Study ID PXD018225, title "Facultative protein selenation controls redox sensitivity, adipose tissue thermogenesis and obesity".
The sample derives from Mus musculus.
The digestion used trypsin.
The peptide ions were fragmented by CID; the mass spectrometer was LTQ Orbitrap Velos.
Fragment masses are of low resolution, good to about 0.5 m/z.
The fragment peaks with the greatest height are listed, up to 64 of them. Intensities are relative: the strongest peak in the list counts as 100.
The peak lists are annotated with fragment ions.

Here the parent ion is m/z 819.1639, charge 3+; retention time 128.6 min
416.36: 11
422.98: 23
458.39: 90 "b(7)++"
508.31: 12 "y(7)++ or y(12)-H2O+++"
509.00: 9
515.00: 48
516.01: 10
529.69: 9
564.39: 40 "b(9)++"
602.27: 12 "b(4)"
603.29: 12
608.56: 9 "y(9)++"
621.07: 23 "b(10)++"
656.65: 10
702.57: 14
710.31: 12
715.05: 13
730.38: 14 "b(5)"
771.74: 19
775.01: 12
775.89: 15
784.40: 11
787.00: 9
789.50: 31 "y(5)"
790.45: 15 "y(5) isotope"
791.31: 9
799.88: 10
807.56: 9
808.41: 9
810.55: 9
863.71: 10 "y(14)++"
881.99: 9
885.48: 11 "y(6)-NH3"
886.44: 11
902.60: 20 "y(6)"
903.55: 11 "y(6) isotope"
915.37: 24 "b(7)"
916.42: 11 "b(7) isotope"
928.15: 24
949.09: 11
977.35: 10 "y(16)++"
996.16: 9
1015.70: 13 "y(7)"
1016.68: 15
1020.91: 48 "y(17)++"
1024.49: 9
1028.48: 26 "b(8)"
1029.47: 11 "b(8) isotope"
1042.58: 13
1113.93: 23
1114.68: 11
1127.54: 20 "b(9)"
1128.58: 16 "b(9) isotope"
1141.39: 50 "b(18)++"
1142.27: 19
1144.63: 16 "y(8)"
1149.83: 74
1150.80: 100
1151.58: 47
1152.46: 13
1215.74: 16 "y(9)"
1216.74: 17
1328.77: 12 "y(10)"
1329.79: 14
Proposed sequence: (+229.16)-GESVQNALVLAELLSAVK(+229.16)R (prob. 99%)
Modified residues: a TMT 6/10/11-plex tag on the N-terminus and a TMT 6/10/11-plex tag on K18; Molecular formula: C103[13C]8H193N27[15N]2O32; Calculated monoisotopic mass: 2454.4576 Da; Explained intensity: 45%; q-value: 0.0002; Protein match: Transmembrane protein 87A (Tmem87a, Q8BXN9); Protein positions: 287-305